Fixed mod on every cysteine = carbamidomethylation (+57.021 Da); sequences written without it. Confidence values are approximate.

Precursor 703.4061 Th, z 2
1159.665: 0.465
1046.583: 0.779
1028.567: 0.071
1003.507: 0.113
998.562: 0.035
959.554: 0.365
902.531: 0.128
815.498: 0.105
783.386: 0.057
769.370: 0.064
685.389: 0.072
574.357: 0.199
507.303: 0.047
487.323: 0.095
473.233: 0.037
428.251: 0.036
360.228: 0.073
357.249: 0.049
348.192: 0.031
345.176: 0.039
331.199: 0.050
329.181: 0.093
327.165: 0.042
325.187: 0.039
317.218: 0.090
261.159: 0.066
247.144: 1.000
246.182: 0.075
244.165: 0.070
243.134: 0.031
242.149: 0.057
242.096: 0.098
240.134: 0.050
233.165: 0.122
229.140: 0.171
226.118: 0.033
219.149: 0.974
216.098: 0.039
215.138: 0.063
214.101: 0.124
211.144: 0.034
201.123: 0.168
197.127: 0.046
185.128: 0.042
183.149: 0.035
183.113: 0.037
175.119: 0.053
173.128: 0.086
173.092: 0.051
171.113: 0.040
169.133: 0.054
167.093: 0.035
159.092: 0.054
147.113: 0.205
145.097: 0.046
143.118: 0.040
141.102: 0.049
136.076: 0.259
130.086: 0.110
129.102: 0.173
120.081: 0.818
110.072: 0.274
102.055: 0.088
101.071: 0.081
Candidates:
1) VFLSGSLQSGLAVK (confidence 0.99)
Modifications: none; Chemical formula: C64H108N16O19; Calculated mass: 1404.7977 Da; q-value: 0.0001; Protein match: Titin isoform X1 (ttn.2, A0AC58GHF7); Species: Danio rerio; Order taken from the database: V1-F2, L7-Q8, G10-L11
Fragment assignments: 147.113 is y_1, 246.182 is y_2, 317.218 is y_3, 487.323 is y_5, 574.357 is y_6, 815.498 is y_8, 902.531 is y_9, 959.554 is y_10, 1046.583 is y_11, 1159.665 is y_12, 247.144 is b_2, 360.228 is b_3, 129.102 is y_1-H2O, 130.086 is y_1-NH3, 685.389 is y_7-NH3, 1028.567 is y_11-H2O, 219.149 is a_2, 143.118 is internal GL-CO, 171.113 is internal GL, 173.128 is internal LS-CO, 183.113 is internal LS-H2O, 185.128 is internal LA, 201.123 is internal LS, 216.098 is internal QS, 233.165 is internal FL-CO, 242.149 is internal LQ, 261.159 is internal FL, 329.181 is internal SLQ, 345.176 is internal LSGS, 348.192 is internal FLS, 101.071 is imm. Q, 120.081 is imm. F

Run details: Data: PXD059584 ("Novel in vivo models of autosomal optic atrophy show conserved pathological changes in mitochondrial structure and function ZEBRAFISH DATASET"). Organism(s): Danio rerio. Conditions of this sample: material: larval heads. Proteins were proteolysed with trypsin. Measurements were performed with Q Exactive as the instrument. Multiply charged fragments may be listed at their singly charged m/z, since the data were charge-deconvoluted.